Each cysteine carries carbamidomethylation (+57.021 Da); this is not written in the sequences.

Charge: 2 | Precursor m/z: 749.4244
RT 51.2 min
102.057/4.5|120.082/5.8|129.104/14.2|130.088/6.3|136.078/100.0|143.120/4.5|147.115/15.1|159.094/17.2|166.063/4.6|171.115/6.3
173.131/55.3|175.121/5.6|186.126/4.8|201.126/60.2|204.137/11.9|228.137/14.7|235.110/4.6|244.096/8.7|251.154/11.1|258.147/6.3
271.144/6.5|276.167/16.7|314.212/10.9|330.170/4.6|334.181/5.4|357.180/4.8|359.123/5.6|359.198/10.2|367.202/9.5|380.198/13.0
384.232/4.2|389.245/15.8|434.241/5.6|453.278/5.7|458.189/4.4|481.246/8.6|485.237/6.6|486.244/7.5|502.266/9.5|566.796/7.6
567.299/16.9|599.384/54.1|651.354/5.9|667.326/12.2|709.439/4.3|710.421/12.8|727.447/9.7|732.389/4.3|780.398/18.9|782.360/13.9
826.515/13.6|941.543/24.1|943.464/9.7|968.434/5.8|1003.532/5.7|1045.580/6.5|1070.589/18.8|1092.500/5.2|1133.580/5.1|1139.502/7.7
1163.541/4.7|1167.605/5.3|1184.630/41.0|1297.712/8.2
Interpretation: SLINEDVQPILEK
Conf.: confident, 99%
Lower-ranked matches: none found
PTMs: none
Elemental formula: C66H112N16O23
Precursor mass error: +17.1 ppm
Share of listed intensity explained: 50%
Taxon: Carnobacterium maltaromaticum
Residues whose order the peaks leave open: S1-L2, P9-I10, L11-E12
Fragment annotation: 102.057 is immonium E, 129.104 is y1-H2O, 130.088 is y1-NH3, 147.115 is y1, 173.131 is a2, 201.126 is b2, 228.137 is internal-IN, 244.096 is internal-NE, 258.147 is y2-H2O, 314.212 is b3, 357.180 is internal-INE, 359.123 is internal-NED, 389.245 is y3, 453.278 is internal-PILE, 599.384 is y5, 709.439 is y6-H2O, 710.421 is y6-NH3, 727.447 is y6, 826.515 is y7, 941.543 is y8, 1070.589 is y9, 1167.605 is y10-NH3, 1184.630 is y10, 1297.712 is y11

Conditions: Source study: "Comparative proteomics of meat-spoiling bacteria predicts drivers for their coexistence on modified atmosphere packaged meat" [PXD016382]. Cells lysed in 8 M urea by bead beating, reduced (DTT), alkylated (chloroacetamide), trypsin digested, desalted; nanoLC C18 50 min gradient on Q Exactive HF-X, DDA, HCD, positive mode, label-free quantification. Proteolytic enzyme: trypsin. How were the spectra acquired? On Q Exactive HF-X, using HCD.